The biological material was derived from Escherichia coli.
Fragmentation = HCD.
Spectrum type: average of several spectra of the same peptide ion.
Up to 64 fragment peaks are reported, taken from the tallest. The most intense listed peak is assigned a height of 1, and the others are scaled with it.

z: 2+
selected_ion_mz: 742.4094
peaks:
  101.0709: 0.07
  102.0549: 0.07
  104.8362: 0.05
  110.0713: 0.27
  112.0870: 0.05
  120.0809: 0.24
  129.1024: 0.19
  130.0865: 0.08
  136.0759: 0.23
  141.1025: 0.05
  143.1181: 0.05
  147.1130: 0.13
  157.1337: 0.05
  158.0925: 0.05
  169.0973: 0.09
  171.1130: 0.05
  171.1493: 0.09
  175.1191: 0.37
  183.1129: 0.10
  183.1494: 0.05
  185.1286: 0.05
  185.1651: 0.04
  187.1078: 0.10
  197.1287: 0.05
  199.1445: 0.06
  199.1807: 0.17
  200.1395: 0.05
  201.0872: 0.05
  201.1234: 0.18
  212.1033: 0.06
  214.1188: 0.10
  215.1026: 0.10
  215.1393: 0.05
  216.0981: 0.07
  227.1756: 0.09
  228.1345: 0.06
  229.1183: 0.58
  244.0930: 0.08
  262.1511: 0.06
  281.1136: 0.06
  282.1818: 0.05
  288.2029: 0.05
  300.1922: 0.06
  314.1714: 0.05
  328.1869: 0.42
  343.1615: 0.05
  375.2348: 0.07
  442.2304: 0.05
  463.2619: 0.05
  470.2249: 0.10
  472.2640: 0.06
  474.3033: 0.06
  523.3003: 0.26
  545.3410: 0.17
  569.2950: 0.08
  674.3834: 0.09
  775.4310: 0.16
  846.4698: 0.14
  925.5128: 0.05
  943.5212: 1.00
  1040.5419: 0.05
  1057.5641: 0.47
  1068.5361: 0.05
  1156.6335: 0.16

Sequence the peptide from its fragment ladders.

The precursor appears at m/z 742.4094 with charge 2+; its neutral mass is 1482.804 Da.

y series | from C-terminus | start H2O + H+ (19.018):
y1 175.1191: +156.1013 = R
y2 262.1511: +87.0320 = S
y3 375.2348: +113.0837 = L/I
y4 474.3033: +99.0685 = V
y5 545.3410: +71.0377 = A
y6 674.3834: +129.0424 = E
y7 775.4310: +101.0476 = T
y8 846.4698: +71.0388 = A
y9 943.5212: +97.0514 = P
y10 1057.5641: +114.0429 = N
y11 1156.6335: +99.0694 = V
Gap from the last y ion to MH+: 327.18 = a gap, left open

b-ion ladder, read starting at the N-terminus, from a single proton (1.007):
b2 229.1183: +228.1110 = a gap that fits D + L/I, or E + V, or M + P (order open)
b3 328.1869: +99.0686 = V

Sequence with mass gaps: [228.1110 Da]VVNPATEAVLSR. Mass does not tell L from I, so L stands for either.

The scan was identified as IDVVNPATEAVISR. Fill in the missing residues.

- ID: calculated 228.111, observed 228.1110
Peptide mass: 1482.804 Da (calculated).

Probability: 0.99
Assignments: 102.05 is E immonium; 112.09 is R-NH3 immonium; 141.10 is PA-CO internal; 143.12 is AV-CO internal; 158.09 is y1-NH3; 169.10 is PA internal; 171.11 is AV internal; 171.15 is VV-CO internal; 175.12 is y1; 187.11 is DV-CO internal; 199.14 is VV internal; 201.09 is EA internal; 201.12 is a2; 212.10 is NP internal; 214.12 is VN internal; 215.10 is DV internal; 229.12 is b2; 262.15 is y2; 300.19 is a3; 314.17 is DVV internal; 328.19 is b3; 375.23 is y3; 463.26 is y9-H2O++; 470.22 is PATEA internal; 472.26 is y9++; 474.30 is y4; 545.34 is y5; 569.30 is PATEAV internal; 674.38 is y6; 775.43 is y7; 846.47 is y8; 925.51 is y9-H2O; 943.52 is y9; 1040.54 is y10-NH3; 1057.56 is y10; 1156.63 is y11